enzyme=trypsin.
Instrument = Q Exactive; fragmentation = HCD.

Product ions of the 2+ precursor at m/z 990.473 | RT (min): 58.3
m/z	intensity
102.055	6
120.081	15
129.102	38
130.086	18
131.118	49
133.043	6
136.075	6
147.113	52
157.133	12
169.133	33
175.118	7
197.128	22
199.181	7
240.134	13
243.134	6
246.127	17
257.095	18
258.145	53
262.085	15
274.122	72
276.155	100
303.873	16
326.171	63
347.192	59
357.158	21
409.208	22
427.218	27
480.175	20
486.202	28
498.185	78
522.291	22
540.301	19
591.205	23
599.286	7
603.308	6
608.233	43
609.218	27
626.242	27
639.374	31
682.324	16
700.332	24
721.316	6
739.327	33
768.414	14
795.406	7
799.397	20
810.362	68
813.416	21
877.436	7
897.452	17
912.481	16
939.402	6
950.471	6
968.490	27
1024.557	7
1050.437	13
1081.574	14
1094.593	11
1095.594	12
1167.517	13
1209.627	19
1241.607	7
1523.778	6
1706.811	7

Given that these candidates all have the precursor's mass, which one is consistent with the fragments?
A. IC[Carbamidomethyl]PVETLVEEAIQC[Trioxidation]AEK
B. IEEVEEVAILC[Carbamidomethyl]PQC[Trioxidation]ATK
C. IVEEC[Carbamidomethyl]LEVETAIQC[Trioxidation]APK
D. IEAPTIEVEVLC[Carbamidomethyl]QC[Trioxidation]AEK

Best fit: A
The number of matched b and y ions is 16 for A, 2 for B, 1 for C and 7 for D.

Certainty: strong
Peak annotations: y(2) 276.155; y(4) 498.185; b(2) 274.122; y(7) 810.362; internal PVE 326.171; y(3) 347.192; y(2)-H2O 258.145; y(1) 147.113; y(5)-H2O 608.233; y(1)-H2O 129.102; internal PV-CO 169.133; y(6) 739.327; internal PVETLV 639.374; internal C[Carbamidomethyl]PVE 486.202; y(5)-NH3 609.218; internal PVET 427.218; y(5) 626.242; b(6) 700.332; internal PV 197.128; b(7) 813.416; internal C[Carbamidomethyl]PV 357.158; y(4)-H2O 480.175; internal PVETL 540.301; y(1)-NH3 130.086; a(2) 246.127; b(6)-H2O 682.324; b(8) 912.481; y(10) 1167.517; y(9)-H2O 1050.437; b(11) 1241.607; b(7)-H2O 795.406; b(5) 599.286; y(15) 1706.811; Imm-E 102.055; Imm-C(cam) 133.043; y(6)-H2O 721.316; y(8) 939.402